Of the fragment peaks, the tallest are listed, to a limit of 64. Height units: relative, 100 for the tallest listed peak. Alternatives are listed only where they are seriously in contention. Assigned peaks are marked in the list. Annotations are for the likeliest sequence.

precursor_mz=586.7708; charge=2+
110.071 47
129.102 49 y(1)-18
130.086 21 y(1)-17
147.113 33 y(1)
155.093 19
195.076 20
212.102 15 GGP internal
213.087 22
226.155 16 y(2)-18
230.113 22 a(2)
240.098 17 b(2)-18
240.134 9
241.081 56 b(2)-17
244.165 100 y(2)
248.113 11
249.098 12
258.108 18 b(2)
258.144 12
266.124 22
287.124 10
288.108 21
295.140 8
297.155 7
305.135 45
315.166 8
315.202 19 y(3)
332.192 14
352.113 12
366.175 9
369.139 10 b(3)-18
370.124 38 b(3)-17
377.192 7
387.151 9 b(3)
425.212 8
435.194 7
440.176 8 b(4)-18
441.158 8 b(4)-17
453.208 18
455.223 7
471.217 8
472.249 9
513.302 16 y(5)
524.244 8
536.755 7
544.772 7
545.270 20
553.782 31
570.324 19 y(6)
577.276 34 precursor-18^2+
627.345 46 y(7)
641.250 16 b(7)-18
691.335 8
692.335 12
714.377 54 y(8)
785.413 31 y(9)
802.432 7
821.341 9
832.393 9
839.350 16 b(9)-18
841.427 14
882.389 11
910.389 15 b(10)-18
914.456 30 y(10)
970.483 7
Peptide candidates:
  QEEASGGPTAPK with an M+1 precursor, strong, 90%
Mods: none
Calculated monoisotopic mass: 1170.5517 Da
Bonds covered: 9 of 11
Protein: Vasodilator-stimulated phosphoprotein (VASP, P50552)
Taxon: Homo sapiens
Order not shown by the fragments: Q1-E2, P8-T9

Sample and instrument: Derived from Homo sapiens. Proteins were subjected to digestion with trypsin. Fragmentation = HCD.